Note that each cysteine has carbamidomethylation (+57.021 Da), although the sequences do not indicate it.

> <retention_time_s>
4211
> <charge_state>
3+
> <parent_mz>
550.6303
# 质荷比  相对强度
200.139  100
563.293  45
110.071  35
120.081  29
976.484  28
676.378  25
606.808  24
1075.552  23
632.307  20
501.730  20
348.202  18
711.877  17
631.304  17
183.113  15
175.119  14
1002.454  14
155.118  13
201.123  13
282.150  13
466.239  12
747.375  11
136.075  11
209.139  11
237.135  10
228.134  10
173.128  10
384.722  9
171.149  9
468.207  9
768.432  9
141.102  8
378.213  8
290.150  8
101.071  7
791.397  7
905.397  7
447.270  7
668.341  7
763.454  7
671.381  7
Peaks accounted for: 200.139 (a2) | 563.293 (y5) | 110.071 (Imm-H) | 120.081 (Imm-F) | 976.484 (y9) | 676.378 (y6) | 606.808 (y11++) | 1075.552 (y10) | 348.202 (internal PLH) | 711.877 (y13++) | 175.119 (y1) | 282.150 (y5++) | 466.239 (y4) | 209.139 (internal HV-CO) | 237.135 (internal HV) | 228.134 (b2) | 791.397 (y7) | 447.270 (internal PLHV)
Leading candidate: NIPLHVNADLPSFGR [secure, 99%]
Modified residues: none | Matched intensity: 64% | Cleavages seen: 9 of 14 | Neutral mass: 1648.869 Da | Specificity: one end was not made by the enzyme

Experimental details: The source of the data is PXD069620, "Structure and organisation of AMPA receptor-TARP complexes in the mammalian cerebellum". The sample under study is from Sus scrofa domesticus. Conditions of this sample: material: cerebellar synaptosome AMPA receptor complexes; treatment: GluA4 nanobody (Nb74) pull-down. Peptides were produced with trypsin as the protease. Spectra were acquired by HCD fragmentation; the instrument was Q Exactive Plus.